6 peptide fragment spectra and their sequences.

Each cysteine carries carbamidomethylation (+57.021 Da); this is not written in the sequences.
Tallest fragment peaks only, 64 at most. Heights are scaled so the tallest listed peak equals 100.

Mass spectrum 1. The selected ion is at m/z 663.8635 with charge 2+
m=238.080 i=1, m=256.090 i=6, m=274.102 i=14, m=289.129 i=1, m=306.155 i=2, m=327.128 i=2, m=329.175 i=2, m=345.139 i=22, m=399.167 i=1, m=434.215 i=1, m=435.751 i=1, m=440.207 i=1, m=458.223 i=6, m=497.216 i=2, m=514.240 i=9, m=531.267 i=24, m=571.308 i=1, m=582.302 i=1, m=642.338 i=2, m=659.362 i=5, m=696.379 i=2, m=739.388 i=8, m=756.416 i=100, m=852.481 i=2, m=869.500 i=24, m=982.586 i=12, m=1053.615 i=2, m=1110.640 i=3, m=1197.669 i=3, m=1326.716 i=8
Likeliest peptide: [+42.0106]-SSGALLPKPQMR [confident, 99%]
Bonds covered: 10 of 11
Peaks accounted for:
m=238.080 i=1 unassigned, m=256.090 i=6 b3-H2O, m=274.102 i=14 b3, m=289.129 i=1 y2-NH3, m=306.155 i=2 y2, m=327.128 i=2 b4-H2O, m=329.175 i=2 unassigned, m=345.139 i=22 b4, m=399.167 i=1 unassigned, m=434.215 i=1 y3, m=435.751 i=1 unassigned, m=440.207 i=1 b5-H2O, m=458.223 i=6 b5, m=497.216 i=2 unassigned, m=514.240 i=9 y4-NH3, m=531.267 i=24 y4, m=571.308 i=1 b6, m=582.302 i=1 int(PKPQM), m=642.338 i=2 y5-NH3, m=659.362 i=5 y5, m=696.379 i=2 unassigned, m=739.388 i=8 y6-NH3, m=756.416 i=100 y6, m=852.481 i=2 y7-NH3, m=869.500 i=24 y7, m=982.586 i=12 y8, m=1053.615 i=2 y9, m=1110.640 i=3 y10, m=1197.669 i=3 y11, m=1326.716 i=8 parent

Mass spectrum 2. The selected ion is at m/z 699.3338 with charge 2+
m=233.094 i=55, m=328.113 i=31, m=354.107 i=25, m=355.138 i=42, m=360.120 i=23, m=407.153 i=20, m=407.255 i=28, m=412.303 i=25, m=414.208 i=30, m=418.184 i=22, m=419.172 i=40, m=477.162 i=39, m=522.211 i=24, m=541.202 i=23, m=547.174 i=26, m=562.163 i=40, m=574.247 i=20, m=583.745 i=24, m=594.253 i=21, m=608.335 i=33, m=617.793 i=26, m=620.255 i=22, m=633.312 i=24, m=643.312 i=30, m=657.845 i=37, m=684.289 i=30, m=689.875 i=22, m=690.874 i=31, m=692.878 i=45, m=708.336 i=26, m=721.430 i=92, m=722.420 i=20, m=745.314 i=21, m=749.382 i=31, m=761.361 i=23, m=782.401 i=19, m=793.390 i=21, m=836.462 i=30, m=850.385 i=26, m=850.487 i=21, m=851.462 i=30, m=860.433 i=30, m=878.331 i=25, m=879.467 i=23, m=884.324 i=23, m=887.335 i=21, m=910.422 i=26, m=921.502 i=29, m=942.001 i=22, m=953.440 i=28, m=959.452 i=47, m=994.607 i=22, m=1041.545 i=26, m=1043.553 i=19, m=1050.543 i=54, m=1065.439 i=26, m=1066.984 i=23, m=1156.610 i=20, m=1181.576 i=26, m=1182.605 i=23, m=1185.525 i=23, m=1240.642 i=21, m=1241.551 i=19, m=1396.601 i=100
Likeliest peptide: SEMEAELGGSFIK [fairly confident, 90%]
Bonds covered: 5 of 12
Peaks accounted for:
m=233.094 i=55 unassigned, m=328.113 i=31 unassigned, m=354.107 i=25 unassigned, m=355.138 i=42 unassigned, m=360.120 i=23 unassigned, m=407.153 i=20 unassigned, m=407.255 i=28 unassigned, m=412.303 i=25 unassigned, m=414.208 i=30 unassigned, m=418.184 i=22 unassigned, m=419.172 i=40 unassigned, m=477.162 i=39 b4, m=522.211 i=24 unassigned, m=541.202 i=23 unassigned, m=547.174 i=26 unassigned, m=562.163 i=40 unassigned, m=574.247 i=20 unassigned, m=583.745 i=24 unassigned, m=594.253 i=21 unassigned, m=608.335 i=33 y6, m=617.793 i=26 unassigned, m=620.255 i=22 unassigned, m=633.312 i=24 unassigned, m=643.312 i=30 unassigned, m=657.845 i=37 unassigned, m=684.289 i=30 unassigned, m=689.875 i=22 unassigned, m=690.874 i=31 unassigned, m=692.878 i=45 unassigned, m=708.336 i=26 unassigned, m=721.430 i=92 y7, m=722.420 i=20 unassigned, m=745.314 i=21 unassigned, m=749.382 i=31 unassigned, m=761.361 i=23 unassigned, m=782.401 i=19 unassigned, m=793.390 i=21 unassigned, m=836.462 i=30 unassigned, m=850.385 i=26 unassigned, m=850.487 i=21 unassigned, m=851.462 i=30 unassigned, m=860.433 i=30 unassigned, m=878.331 i=25 unassigned, m=879.467 i=23 unassigned, m=884.324 i=23 unassigned, m=887.335 i=21 unassigned, m=910.422 i=26 unassigned, m=921.502 i=29 y9, m=942.001 i=22 unassigned, m=953.440 i=28 unassigned, m=959.452 i=47 unassigned, m=994.607 i=22 unassigned, m=1041.545 i=26 unassigned, m=1043.553 i=19 unassigned, m=1050.543 i=54 y10, m=1065.439 i=26 unassigned, m=1066.984 i=23 unassigned, m=1156.610 i=20 unassigned, m=1181.576 i=26 y11, m=1182.605 i=23 unassigned, m=1185.525 i=23 unassigned, m=1240.642 i=21 unassigned, m=1241.551 i=19 unassigned, m=1396.601 i=100 unassigned

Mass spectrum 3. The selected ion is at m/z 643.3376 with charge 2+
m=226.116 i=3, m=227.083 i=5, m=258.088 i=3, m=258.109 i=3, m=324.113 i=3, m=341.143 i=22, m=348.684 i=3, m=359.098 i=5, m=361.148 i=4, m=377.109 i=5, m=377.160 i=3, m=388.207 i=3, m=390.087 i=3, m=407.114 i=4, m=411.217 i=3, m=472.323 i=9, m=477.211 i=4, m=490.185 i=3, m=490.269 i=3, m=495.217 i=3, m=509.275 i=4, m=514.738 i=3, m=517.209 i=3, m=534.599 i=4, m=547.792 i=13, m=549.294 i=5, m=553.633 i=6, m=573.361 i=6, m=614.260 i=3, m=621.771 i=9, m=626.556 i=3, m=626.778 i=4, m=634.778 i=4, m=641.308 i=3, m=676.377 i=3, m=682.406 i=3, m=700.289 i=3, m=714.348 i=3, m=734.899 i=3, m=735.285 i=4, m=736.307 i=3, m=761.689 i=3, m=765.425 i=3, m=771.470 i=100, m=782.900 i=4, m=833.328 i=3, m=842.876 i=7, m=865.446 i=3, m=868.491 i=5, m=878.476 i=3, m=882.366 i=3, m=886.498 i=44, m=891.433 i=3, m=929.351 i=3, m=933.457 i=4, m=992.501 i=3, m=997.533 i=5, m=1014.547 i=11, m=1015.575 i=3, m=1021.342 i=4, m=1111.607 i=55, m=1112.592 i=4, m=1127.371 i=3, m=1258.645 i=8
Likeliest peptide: SSPQDPTTLALR [confident, 99%]
Bonds covered: 5 of 11
Peaks accounted for:
m=226.116 i=3 int(PQ), m=227.083 i=5 unassigned, m=258.088 i=3 unassigned, m=258.109 i=3 unassigned, m=324.113 i=3 unassigned, m=341.143 i=22 int(PQD), m=348.684 i=3 unassigned, m=359.098 i=5 unassigned, m=361.148 i=4 unassigned, m=377.109 i=5 unassigned, m=377.160 i=3 unassigned, m=388.207 i=3 unassigned, m=390.087 i=3 unassigned, m=407.114 i=4 unassigned, m=411.217 i=3 unassigned, m=472.323 i=9 y4, m=477.211 i=4 unassigned, m=490.185 i=3 unassigned, m=490.269 i=3 unassigned, m=495.217 i=3 unassigned, m=509.275 i=4 unassigned, m=514.738 i=3 unassigned, m=517.209 i=3 unassigned, m=534.599 i=4 unassigned, m=547.792 i=13 y10-NH3++, m=549.294 i=5 unassigned, m=553.633 i=6 unassigned, m=573.361 i=6 unassigned, m=614.260 i=3 unassigned, m=621.771 i=9 unassigned, m=626.556 i=3 unassigned, m=626.778 i=4 unassigned, m=634.778 i=4 unassigned, m=641.308 i=3 unassigned, m=676.377 i=3 unassigned, m=682.406 i=3 unassigned, m=700.289 i=3 unassigned, m=714.348 i=3 unassigned, m=734.899 i=3 unassigned, m=735.285 i=4 unassigned, m=736.307 i=3 unassigned, m=761.689 i=3 unassigned, m=765.425 i=3 unassigned, m=771.470 i=100 y7, m=782.900 i=4 unassigned, m=833.328 i=3 unassigned, m=842.876 i=7 unassigned, m=865.446 i=3 unassigned, m=868.491 i=5 y8-H2O, m=878.476 i=3 unassigned, m=882.366 i=3 unassigned, m=886.498 i=44 y8, m=891.433 i=3 unassigned, m=929.351 i=3 unassigned, m=933.457 i=4 unassigned, m=992.501 i=3 unassigned, m=997.533 i=5 y9-NH3, m=1014.547 i=11 y9, m=1015.575 i=3 unassigned, m=1021.342 i=4 unassigned, m=1111.607 i=55 y10, m=1112.592 i=4 unassigned, m=1127.371 i=3 unassigned, m=1258.645 i=8 unassigned

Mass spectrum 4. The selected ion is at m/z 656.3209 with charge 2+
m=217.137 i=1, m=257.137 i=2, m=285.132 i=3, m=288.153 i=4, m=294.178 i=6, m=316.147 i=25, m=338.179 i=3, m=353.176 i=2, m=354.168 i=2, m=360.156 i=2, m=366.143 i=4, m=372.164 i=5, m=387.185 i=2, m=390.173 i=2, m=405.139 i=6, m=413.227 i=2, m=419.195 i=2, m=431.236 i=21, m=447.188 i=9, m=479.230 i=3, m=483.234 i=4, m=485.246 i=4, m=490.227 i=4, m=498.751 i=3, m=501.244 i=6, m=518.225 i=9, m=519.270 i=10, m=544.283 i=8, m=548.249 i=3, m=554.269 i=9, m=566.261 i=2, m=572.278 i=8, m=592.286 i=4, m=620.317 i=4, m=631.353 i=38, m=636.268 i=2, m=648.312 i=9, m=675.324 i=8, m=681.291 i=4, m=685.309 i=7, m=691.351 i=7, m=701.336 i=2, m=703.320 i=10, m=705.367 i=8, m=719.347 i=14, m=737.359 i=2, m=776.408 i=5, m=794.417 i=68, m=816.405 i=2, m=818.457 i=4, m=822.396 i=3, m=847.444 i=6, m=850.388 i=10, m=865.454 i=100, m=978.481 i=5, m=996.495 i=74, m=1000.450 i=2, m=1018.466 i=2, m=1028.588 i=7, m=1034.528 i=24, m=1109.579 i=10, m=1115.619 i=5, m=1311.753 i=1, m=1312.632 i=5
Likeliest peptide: SDIMAYLSHFK [confident, 99%]
Bonds covered: 7 of 10
Peaks accounted for:
m=217.137 i=1 unassigned, m=257.137 i=2 int(HF-CO), m=285.132 i=3 int(HF), m=288.153 i=4 a3, m=294.178 i=6 y2, m=316.147 i=25 b3, m=338.179 i=3 int(LSH), m=353.176 i=2 unassigned, m=354.168 i=2 unassigned, m=360.156 i=2 int(DIM), m=366.143 i=4 unassigned, m=372.164 i=5 int(SHF), m=387.185 i=2 unassigned, m=390.173 i=2 unassigned, m=405.139 i=6 unassigned, m=413.227 i=2 y3-H2O, m=419.195 i=2 a4, m=431.236 i=21 y3, m=447.188 i=9 b4, m=479.230 i=3 int(IMAY), m=483.234 i=4 unassigned, m=485.246 i=4 int(LSHF), m=490.227 i=4 unassigned, m=498.751 i=3 y8++, m=501.244 i=6 y4-NH3, m=518.225 i=9 b5, m=519.270 i=10 unassigned, m=544.283 i=8 unassigned, m=548.249 i=3 unassigned, m=554.269 i=9 unassigned, m=566.261 i=2 unassigned, m=572.278 i=8 unassigned, m=592.286 i=4 unassigned, m=620.317 i=4 unassigned, m=631.353 i=38 y5, m=636.268 i=2 unassigned, m=648.312 i=9 unassigned, m=675.324 i=8 unassigned, m=681.291 i=4 b6, m=685.309 i=7 unassigned, m=691.351 i=7 unassigned, m=701.336 i=2 unassigned, m=703.320 i=10 unassigned, m=705.367 i=8 unassigned, m=719.347 i=14 unassigned, m=737.359 i=2 unassigned, m=776.408 i=5 y6-H2O, m=794.417 i=68 y6, m=816.405 i=2 unassigned, m=818.457 i=4 unassigned, m=822.396 i=3 unassigned, m=847.444 i=6 y7-H2O, m=850.388 i=10 unassigned, m=865.454 i=100 y7, m=978.481 i=5 y8-H2O, m=996.495 i=74 y8, m=1000.450 i=2 b9-H2O, m=1018.466 i=2 b9, m=1028.588 i=7 unassigned, m=1034.528 i=24 unassigned, m=1109.579 i=10 y9, m=1115.619 i=5 unassigned, m=1311.753 i=1 unassigned, m=1312.632 i=5 unassigned

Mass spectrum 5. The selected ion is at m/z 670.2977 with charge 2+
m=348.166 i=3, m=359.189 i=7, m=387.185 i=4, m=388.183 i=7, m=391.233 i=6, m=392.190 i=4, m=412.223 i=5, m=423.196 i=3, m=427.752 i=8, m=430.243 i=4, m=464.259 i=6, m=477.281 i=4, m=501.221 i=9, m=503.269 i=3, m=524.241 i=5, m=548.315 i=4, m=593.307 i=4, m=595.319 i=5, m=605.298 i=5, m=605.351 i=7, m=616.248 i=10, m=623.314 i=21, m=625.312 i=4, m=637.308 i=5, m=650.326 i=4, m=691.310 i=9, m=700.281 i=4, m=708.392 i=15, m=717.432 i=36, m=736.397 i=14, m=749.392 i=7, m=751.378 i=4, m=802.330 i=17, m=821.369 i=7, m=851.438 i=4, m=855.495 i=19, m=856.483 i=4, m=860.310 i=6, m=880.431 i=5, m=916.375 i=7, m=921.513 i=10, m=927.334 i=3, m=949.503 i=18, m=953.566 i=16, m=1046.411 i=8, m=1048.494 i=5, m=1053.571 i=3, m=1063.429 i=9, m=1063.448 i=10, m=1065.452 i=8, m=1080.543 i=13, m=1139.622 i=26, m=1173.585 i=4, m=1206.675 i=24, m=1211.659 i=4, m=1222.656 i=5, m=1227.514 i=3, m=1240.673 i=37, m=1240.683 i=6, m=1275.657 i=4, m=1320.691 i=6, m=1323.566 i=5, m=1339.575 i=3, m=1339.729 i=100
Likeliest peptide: LYFNWDHCGK [fairly confident, 90%]
Bonds covered: 5 of 9
Peaks accounted for:
m=348.166 i=3 unassigned, m=359.189 i=7 unassigned, m=387.185 i=4 unassigned, m=388.183 i=7 unassigned, m=391.233 i=6 unassigned, m=392.190 i=4 unassigned, m=412.223 i=5 unassigned, m=423.196 i=3 unassigned, m=427.752 i=8 unassigned, m=430.243 i=4 unassigned, m=464.259 i=6 unassigned, m=477.281 i=4 unassigned, m=501.221 i=9 y4, m=503.269 i=3 unassigned, m=524.241 i=5 unassigned, m=548.315 i=4 unassigned, m=593.307 i=4 unassigned, m=595.319 i=5 unassigned, m=605.298 i=5 unassigned, m=605.351 i=7 unassigned, m=616.248 i=10 y5, m=623.314 i=21 unassigned, m=625.312 i=4 unassigned, m=637.308 i=5 unassigned, m=650.326 i=4 unassigned, m=691.310 i=9 unassigned, m=700.281 i=4 unassigned, m=708.392 i=15 unassigned, m=717.432 i=36 unassigned, m=736.397 i=14 unassigned, m=749.392 i=7 unassigned, m=751.378 i=4 unassigned, m=802.330 i=17 y6, m=821.369 i=7 b6-H2O, m=851.438 i=4 unassigned, m=855.495 i=19 unassigned, m=856.483 i=4 unassigned, m=860.310 i=6 unassigned, m=880.431 i=5 unassigned, m=916.375 i=7 y7, m=921.513 i=10 unassigned, m=927.334 i=3 unassigned, m=949.503 i=18 unassigned, m=953.566 i=16 unassigned, m=1046.411 i=8 y8-NH3, m=1048.494 i=5 unassigned, m=1053.571 i=3 unassigned, m=1063.429 i=9 unassigned, m=1063.448 i=10 y8, m=1065.452 i=8 unassigned, m=1080.543 i=13 unassigned, m=1139.622 i=26 unassigned, m=1173.585 i=4 unassigned, m=1206.675 i=24 unassigned, m=1211.659 i=4 unassigned, m=1222.656 i=5 unassigned, m=1227.514 i=3 unassigned, m=1240.673 i=37 unassigned, m=1240.683 i=6 unassigned, m=1275.657 i=4 unassigned, m=1320.691 i=6 unassigned, m=1323.566 i=5 unassigned, m=1339.575 i=3 unassigned, m=1339.729 i=100 unassigned

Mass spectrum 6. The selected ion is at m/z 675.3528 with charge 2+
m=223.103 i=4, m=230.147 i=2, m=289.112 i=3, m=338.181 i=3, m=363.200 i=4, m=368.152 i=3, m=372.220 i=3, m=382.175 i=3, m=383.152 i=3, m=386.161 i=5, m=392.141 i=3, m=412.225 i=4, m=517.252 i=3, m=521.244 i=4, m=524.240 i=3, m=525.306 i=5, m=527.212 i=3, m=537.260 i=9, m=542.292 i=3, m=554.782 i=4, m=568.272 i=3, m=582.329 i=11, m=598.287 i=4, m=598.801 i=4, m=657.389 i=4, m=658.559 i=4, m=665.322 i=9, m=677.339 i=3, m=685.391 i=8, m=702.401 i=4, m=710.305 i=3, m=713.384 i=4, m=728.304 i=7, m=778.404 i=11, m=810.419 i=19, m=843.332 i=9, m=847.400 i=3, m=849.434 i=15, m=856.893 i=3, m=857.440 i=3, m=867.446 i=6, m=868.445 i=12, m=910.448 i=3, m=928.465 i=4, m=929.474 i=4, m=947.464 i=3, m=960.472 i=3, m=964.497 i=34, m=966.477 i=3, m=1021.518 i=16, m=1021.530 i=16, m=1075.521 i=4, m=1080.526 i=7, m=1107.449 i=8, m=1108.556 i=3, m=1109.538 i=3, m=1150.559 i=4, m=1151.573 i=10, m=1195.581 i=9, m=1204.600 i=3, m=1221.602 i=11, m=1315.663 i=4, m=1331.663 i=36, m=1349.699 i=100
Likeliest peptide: KAATEALQDFQK [confident, 99%]
Bonds covered: 9 of 11
Peaks accounted for:
m=223.103 i=4 unassigned, m=230.147 i=2 unassigned, m=289.112 i=3 unassigned, m=338.181 i=3 unassigned, m=363.200 i=4 unassigned, m=368.152 i=3 unassigned, m=372.220 i=3 b4, m=382.175 i=3 unassigned, m=383.152 i=3 unassigned, m=386.161 i=5 unassigned, m=392.141 i=3 unassigned, m=412.225 i=4 unassigned, m=517.252 i=3 unassigned, m=521.244 i=4 unassigned, m=524.240 i=3 unassigned, m=525.306 i=5 unassigned, m=527.212 i=3 unassigned, m=537.260 i=9 y4, m=542.292 i=3 unassigned, m=554.782 i=4 unassigned, m=568.272 i=3 unassigned, m=582.329 i=11 unassigned, m=598.287 i=4 unassigned, m=598.801 i=4 unassigned, m=657.389 i=4 a7, m=658.559 i=4 unassigned, m=665.322 i=9 y5, m=677.339 i=3 unassigned, m=685.391 i=8 b7, m=702.401 i=4 unassigned, m=710.305 i=3 unassigned, m=713.384 i=4 unassigned, m=728.304 i=7 unassigned, m=778.404 i=11 y6, m=810.419 i=19 unassigned, m=843.332 i=9 unassigned, m=847.400 i=3 unassigned, m=849.434 i=15 y7, m=856.893 i=3 unassigned, m=857.440 i=3 unassigned, m=867.446 i=6 unassigned, m=868.445 i=12 unassigned, m=910.448 i=3 b9-H2O, m=928.465 i=4 b9, m=929.474 i=4 b9 isotope, m=947.464 i=3 unassigned, m=960.472 i=3 y8-H2O, m=964.497 i=34 unassigned, m=966.477 i=3 unassigned, m=1021.518 i=16 unassigned, m=1021.530 i=16 unassigned, m=1075.521 i=4 b10, m=1080.526 i=7 unassigned, m=1107.449 i=8 unassigned, m=1108.556 i=3 unassigned, m=1109.538 i=3 unassigned, m=1150.559 i=4 y10, m=1151.573 i=10 unassigned, m=1195.581 i=9 unassigned, m=1204.600 i=3 y11-NH3, m=1221.602 i=11 y11, m=1315.663 i=4 unassigned, m=1331.663 i=36 unassigned, m=1349.699 i=100 parent

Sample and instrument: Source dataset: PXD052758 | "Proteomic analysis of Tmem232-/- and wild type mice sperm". Derived from Mus musculus. Peptides were generated by digestion with trypsin. The mass spectrometer used for acquisition was timsTOF Pro. The software merged each recognised isotope cluster into one peak at charge 1.